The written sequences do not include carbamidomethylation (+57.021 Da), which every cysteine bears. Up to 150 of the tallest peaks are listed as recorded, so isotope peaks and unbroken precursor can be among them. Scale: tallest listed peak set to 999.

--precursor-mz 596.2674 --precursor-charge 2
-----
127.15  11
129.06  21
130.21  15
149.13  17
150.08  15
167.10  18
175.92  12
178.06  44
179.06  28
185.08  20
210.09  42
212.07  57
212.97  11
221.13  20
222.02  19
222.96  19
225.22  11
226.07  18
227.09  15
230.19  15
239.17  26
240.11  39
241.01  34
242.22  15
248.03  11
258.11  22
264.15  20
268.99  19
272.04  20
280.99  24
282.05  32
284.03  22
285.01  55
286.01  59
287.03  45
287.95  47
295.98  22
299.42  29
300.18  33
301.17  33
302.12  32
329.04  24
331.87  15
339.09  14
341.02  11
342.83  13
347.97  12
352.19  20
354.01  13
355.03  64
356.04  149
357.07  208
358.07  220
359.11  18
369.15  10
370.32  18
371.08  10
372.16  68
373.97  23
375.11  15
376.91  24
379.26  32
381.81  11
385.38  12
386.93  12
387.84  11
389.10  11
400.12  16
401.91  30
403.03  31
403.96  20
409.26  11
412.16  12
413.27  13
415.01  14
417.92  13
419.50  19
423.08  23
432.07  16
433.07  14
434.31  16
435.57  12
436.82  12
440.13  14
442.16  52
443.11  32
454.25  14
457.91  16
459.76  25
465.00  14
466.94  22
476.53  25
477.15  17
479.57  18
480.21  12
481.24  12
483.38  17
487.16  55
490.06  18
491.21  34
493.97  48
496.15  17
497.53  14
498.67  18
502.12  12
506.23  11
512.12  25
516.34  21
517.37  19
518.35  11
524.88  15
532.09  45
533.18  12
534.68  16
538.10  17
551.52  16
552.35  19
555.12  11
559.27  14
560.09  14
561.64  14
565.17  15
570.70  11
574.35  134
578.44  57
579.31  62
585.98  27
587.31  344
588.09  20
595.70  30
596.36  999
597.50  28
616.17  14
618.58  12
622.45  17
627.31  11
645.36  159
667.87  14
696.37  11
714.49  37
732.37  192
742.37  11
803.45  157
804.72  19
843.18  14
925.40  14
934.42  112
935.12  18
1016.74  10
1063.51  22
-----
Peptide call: QEMASASSSQR(+10)
Confidence: secure, 99%
Mods: a heavy SILAC label on R11
Chemical formula: C38[13C]6H76N12[15N]4O20S
Theoretical neutral mass: 1190.5225 Da
Matched intensity: 26%
Backbone bonds with an ion: 8 of 10
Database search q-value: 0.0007
Neutral mass: 1190.520 Da
Stretches of unproven order: S8-Q10
Marked peaks: y1-H2O (167.10), y1 (185.08), a2 (230.19), b2-H2O (240.11), b2 (258.11), y5^2 (287.95), b3-NH3 (372.16), b3 (389.10), b4-H2O (442.16), y4 (487.16), y5 (574.35), prec-H2O^2 (587.31), y6-H2O (627.31), y6 (645.36), y7 (732.37), y8 (803.45), y9 (934.42), y10 (1063.51)

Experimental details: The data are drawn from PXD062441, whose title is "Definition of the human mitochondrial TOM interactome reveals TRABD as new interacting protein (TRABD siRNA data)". Species of origin: Homo sapiens. SILAC-labelled HEK293 Flp-In T-REx cells, siRNA knockdown for 72 h, equal lysate amounts mixed, urea lysis, reduction/alkylation, tryptic in-solution digestion; Vanquish Neo UHPLC coupled to Orbitrap Ascend Tribrid. The sample: strain: HEK293 Flp-In T-REx; material: whole cell lysate; medium: SILAC DMEM high glucose with 10% dialyzed FBS; time: 72 h after siRNA transfection; silac mix: TRABD siRNA versus non-targeting siRNA. Proteins were proteolysed with trypsin. Fragmentation was carried out by HCD, with Orbitrap Ascend as the instrument. Fragment tolerance: 0.5 m/z.